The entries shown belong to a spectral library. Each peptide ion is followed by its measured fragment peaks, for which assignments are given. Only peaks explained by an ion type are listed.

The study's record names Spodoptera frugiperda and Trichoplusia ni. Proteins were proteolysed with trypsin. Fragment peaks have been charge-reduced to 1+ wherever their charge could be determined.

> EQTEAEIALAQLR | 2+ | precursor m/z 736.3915
[175.119, 11] y1
[203.103, 4] TE-CO internal
[213.087, 8] TE-H2O internal
[215.139, 35] EI-CO internal
[231.098, 15] TE internal
[240.098, 34] b2-H2O
[241.080, 9] b2-NH3
[243.134, 86] EI internal
[258.109, 17] b2
[288.203, 7] y2
[302.136, 10] TEA internal
[341.146, 23] b3-H2O
[359.157, 9] b3
[416.263, 11] y3
[431.177, 6] TEAE internal
[470.188, 16] b4-H2O
[487.300, 32] y4
[541.226, 13] b5-H2O
[600.384, 34] y5
[670.268, 8] b6-H2O
[671.421, 92] y6
[784.506, 78] y7
[913.548, 78] y8
[984.586, 62] y9
[1095.618, 6] y10-H2O
[1113.628, 51] y10
[1196.660, 4] y11-H2O
[1214.676, 100] y11
Confidence in the match: 0.99